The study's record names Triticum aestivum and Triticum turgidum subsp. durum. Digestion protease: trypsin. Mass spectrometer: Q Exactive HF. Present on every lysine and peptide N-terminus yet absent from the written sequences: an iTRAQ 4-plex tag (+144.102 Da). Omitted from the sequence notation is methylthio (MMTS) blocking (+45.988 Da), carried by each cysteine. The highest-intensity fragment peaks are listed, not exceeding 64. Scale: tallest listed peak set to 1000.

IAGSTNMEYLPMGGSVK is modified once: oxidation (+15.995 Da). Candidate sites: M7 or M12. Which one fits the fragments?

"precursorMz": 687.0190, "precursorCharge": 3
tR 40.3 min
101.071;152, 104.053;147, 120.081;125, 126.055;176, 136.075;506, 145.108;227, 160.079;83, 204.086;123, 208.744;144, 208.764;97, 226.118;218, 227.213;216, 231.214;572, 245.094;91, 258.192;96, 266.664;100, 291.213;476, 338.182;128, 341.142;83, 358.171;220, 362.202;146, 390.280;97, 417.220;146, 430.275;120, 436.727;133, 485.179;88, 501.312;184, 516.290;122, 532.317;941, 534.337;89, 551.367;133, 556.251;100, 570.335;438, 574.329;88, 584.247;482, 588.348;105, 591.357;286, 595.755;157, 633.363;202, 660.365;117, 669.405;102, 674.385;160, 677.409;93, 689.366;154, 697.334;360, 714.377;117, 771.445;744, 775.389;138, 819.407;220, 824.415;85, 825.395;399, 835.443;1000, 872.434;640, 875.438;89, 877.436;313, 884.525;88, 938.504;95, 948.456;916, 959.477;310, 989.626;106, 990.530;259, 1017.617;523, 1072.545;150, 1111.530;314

The site is M12, and the peptide is written IAGSTNMEYLPM[Oxidation]GGSVK. A fit to y7 at 835.443, b8 at 948.456 and b9 at 1111.530 is obtained with M12 and not with M7.

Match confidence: 99%
Matched peaks: {"y1": 291.213, "y2": 390.280, "y4": 534.337, "y5": 591.357, "y7": 835.443, "b1": 258.192, "b5": 574.329, "b7": 819.407, "b8": 948.456, "b9": 1111.530, "y7-CH4SO": 771.445, "y8-CH4SO": 884.525, "immonium M": 104.053, "immonium Y": 136.075, "tag ion": 145.108}